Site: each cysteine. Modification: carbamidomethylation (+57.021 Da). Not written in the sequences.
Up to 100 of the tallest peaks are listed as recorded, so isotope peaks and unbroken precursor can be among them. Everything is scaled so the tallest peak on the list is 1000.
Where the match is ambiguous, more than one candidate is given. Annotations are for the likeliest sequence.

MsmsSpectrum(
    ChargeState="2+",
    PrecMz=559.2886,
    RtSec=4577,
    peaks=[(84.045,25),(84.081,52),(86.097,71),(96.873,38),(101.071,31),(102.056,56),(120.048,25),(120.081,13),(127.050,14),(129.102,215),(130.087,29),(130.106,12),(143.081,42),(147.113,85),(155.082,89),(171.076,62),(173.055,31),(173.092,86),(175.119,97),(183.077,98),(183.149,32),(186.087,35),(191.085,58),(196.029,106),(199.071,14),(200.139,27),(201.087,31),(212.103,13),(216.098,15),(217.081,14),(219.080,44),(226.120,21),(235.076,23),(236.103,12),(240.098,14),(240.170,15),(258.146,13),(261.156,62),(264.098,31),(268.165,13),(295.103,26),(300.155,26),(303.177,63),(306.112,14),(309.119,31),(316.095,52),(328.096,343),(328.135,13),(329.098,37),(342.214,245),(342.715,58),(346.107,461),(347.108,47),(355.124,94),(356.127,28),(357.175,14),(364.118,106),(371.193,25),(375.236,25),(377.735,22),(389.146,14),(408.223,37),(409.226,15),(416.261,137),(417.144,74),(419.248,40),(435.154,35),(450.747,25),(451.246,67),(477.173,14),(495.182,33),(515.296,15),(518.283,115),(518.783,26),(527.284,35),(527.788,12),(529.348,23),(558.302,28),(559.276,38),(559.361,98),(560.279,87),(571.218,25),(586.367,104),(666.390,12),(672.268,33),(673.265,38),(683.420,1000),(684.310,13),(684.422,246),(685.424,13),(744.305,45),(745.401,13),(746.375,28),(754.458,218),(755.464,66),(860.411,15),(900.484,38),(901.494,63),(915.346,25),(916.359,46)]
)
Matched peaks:
- 84.045: imm. E-H2O
- 86.097: imm. L/I
- 101.071: imm. Q
- 102.056: a1
- 155.082: int PG
- 175.119: y1
- 191.085: int M(ox)A-CO
- 199.071: b2-H2O
- 217.081: b2
- 219.080: int M(ox)A
- 226.120: int APG
- 235.076: int SM(ox)
- 268.165: int PGI
- 303.177: y2
- 306.112: int SM(ox)A
- 342.214: y6 2+
- 342.715: y6 2+ isotope
- 346.107: b3-H2O
- 347.108: b3-H2O isotope
- 364.118: b3
- 377.735: y7 2+
- 416.261: y3
- 417.144: b4-H2O
- 419.248: y8-CH4SO 2+
- 435.154: b4
- 451.246: y8 2+
- 529.348: y4
- 571.218: b6-H2O
- 586.367: y5
- 666.390: y6-NH3
- 683.420: y6
- 684.422: y6 isotope
- 685.424: y6 2nd isotope
- 754.458: y7
- 755.464: y7 isotope
- 901.494: y8
Candidate sequences:
  ESM(ox)APGIIQR, confident, 99%
Modifications: oxidation on M3; Monoisotopic mass: 1116.5597 Da; Error: +2.6 ppm; Intensity explained: 57%; Backbone bonds with an ion: 8 of 9; Measured neutral mass: 1116.563 Da

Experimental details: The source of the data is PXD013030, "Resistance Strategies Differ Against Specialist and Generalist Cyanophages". Sample conditions: organism: Synechococcus; treatment: cyanophage infection. The sample was digested using trypsin. Which instrument and fragmentation? Q Exactive and HCD.